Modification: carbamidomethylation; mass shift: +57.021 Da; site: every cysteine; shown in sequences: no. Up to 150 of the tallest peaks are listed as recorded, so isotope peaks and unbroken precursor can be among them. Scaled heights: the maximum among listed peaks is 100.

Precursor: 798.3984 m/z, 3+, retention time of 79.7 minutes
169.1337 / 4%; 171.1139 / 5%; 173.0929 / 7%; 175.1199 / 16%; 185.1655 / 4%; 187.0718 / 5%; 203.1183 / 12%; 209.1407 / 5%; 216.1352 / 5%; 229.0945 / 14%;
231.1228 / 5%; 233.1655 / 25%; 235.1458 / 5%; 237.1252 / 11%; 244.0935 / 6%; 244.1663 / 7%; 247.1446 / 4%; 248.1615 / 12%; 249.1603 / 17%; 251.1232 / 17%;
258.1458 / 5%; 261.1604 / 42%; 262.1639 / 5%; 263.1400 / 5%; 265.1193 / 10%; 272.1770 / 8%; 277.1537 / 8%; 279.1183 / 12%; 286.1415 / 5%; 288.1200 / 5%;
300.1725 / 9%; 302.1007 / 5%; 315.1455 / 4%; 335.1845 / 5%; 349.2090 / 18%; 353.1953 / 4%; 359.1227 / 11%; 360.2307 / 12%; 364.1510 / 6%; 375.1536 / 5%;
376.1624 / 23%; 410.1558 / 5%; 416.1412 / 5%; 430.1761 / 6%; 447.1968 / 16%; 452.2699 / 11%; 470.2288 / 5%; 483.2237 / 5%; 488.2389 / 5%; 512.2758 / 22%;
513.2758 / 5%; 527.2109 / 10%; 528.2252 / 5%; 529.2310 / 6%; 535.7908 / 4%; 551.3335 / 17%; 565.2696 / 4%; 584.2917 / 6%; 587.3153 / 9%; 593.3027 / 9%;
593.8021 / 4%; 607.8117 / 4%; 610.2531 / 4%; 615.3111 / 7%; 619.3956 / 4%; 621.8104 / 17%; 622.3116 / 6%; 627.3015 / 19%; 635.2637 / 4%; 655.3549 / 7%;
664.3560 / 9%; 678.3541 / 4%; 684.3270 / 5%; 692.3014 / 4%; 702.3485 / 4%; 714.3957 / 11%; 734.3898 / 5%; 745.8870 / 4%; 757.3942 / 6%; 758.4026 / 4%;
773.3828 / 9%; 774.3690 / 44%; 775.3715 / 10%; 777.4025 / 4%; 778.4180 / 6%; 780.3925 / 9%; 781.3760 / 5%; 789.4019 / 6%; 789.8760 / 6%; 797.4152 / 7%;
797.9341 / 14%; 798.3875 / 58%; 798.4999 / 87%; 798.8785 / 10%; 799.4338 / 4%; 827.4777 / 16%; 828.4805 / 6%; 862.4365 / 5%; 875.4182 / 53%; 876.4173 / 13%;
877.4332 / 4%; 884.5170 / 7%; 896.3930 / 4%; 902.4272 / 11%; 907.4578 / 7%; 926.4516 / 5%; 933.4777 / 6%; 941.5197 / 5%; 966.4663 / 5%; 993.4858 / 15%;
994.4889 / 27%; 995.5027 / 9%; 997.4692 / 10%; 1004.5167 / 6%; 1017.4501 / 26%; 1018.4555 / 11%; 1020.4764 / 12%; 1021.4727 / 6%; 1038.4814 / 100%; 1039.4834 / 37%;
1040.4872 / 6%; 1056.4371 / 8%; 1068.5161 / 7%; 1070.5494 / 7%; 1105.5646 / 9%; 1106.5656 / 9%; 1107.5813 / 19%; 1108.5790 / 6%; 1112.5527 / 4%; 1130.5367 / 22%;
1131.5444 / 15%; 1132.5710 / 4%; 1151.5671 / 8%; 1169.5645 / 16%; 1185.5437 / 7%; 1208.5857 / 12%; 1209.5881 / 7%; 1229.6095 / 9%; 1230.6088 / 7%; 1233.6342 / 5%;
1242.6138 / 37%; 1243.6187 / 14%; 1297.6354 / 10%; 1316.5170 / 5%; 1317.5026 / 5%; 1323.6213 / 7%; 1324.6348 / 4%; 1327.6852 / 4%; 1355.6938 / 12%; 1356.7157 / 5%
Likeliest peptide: SKHVVYLGGQ[Deamidated]DGIYTFDYTTK
Certainty: fairly confident, 95%
Other possibilities: none
Mods: deamidation on Q10
Calculated monoisotopic mass: 2392.1587 Da
Intensity explained: 37%
Neutral mass: 2392.173 Da
Ions assigned: 216.1352 (b2), 244.0935 (internal GGQ[Deamidated]), 248.1615 (y2), 286.1415 (internal DGI), 302.1007 (internal GQ[Deamidated]D), 335.1845 (b3-18), 349.2090 (y3), 353.1953 (b3), 359.1227 (internal GGQ[Deamidated]D), 364.1510 (internal TFD), 512.2758 (y4), 513.2758 (y4+i), 535.7908 (b10^2), 551.3335 (b5), 584.2917 (b11-18^2), 593.3027 (b11^2), 593.8021 (b11^2+i), 621.8104 (b12^2), 622.3116 (b12^2+i), 627.3015 (y5), 678.3541 (b13^2), 714.3957 (b6), 774.3690 (y6), 775.3715 (y6+i), 827.4777 (b7), 828.4805 (b7+i), 875.4182 (y7), 876.4173 (y7+i), 941.5197 (b9), 1020.4764 (y8-18), 1021.4727 (y8-18+i), 1038.4814 (y8), 1039.4834 (y8+i), 1040.4872 (y8+2i), 1151.5671 (y9), 1208.5857 (y10), 1209.5881 (y10+i), 1242.6138 (b12), 1243.6187 (b12+i), 1323.6213 (y11), 1324.6348 (y11+i), 1355.6938 (b13)

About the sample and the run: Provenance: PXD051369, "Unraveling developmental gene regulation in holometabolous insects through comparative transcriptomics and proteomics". Derived from Bombyx mori. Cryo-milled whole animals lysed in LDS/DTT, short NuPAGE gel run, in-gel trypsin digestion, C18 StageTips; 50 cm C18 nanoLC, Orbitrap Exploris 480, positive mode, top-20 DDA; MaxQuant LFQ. The sample: material: whole animal; time: pupa, day 3 post-pupation; stage: pupa. The protease used was trypsin. Data were collected with HCD fragmentation on Orbitrap Exploris 480.